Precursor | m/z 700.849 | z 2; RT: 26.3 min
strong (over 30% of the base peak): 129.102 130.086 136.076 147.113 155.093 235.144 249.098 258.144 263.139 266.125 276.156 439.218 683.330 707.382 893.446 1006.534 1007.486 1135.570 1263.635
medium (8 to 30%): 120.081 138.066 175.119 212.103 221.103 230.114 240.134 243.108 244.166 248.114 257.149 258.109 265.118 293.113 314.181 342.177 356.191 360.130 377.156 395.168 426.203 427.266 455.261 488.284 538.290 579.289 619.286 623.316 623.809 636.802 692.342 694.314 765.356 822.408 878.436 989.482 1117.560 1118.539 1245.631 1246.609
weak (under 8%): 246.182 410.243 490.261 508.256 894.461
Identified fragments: y1 (147.113) | y5 (707.382) | y6 (822.408) | y7 (893.446) | y8 (1006.534) | y9 (1135.570) | y10 (1263.635) | b2 (266.125) | b3 (395.168) | b4 (508.256) | b5 (579.289) | b6 (694.314) | y1-H2O (129.102) | y1-NH3 (130.086) | y2-NH3 (258.144) | y9-H2O (1117.560) | y9-NH3 (1118.539) | y10-H2O (1245.631) | y10-NH3 (1246.609) | y10-H2O++ (623.316) | y10-NH3++ (623.809) | b2-H2O (248.114) | b2-NH3 (249.098) | b3-H2O (377.156) | b10-NH3++ (619.286) | precursor-NH3++ (692.342) | internal QE-CO (230.114) | internal QE (258.109) | imm F (120.081)
Call: HQEIADREFQK (secure)
Share of listed intensity explained: 52%
Backbone bonds with an ion: 7 of 10
Protein: peptidoglycan glycosyltransferase (TDE_1741, Q73LX1)
Position in protein: 309-319
Taxon: Treponema denticola
Order not shown by the fragments: R7-Q10

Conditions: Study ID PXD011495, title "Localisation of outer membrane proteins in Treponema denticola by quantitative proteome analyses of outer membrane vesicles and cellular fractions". Taxonomy: Treponema denticola ATCC 35405. Experimental condition: strain: ATCC 35405. Peptides were generated by digestion with trypsin. Note that the instrument was Q Exactive.